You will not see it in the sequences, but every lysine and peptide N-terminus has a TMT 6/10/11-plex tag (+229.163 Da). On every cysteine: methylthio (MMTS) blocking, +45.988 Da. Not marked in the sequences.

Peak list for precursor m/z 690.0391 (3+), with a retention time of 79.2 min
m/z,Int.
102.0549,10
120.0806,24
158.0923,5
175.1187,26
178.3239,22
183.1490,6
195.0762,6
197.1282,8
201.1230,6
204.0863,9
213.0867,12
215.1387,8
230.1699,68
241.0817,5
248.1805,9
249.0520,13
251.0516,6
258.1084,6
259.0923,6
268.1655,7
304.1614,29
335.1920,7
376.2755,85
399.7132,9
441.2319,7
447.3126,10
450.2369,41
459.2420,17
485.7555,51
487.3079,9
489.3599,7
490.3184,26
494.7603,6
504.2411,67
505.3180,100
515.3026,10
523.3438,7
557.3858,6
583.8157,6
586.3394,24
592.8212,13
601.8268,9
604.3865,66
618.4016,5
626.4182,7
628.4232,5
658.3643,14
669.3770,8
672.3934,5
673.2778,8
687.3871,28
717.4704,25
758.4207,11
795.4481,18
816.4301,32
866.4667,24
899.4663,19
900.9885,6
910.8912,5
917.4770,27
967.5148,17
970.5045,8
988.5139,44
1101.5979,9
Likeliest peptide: VGEATETALTCLVEK (almost certain)
Calculated mass: 2067.0998 Da | Error: -2.1 ppm | Intensity explained: 54% | Cleavages seen: 12 of 14 | Neutral mass: 2067.095 Da
Assigned peaks:
102.0549 imm(E)
197.1282 internal LT-H2O
215.1387 internal LT
230.1699 cleaved tag
251.0516 internal TC
258.1084 internal GEA
376.2755 y1
487.3079 a3
505.3180 y2
515.3026 b3
586.3394 b4
604.3865 y3
669.3770 b5-H2O
687.3871 b5
717.4704 y4
816.4301 b6
866.4667 y5
899.4663 b7-H2O
917.4770 b7
967.5148 y6
970.5045 b8-H2O
988.5139 b8
1101.5979 b9

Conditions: In terms of species, the sample is from Mus musculus. Digestion of the proteins employed trypsin. Spectra were acquired on Orbitrap Fusion Lumos.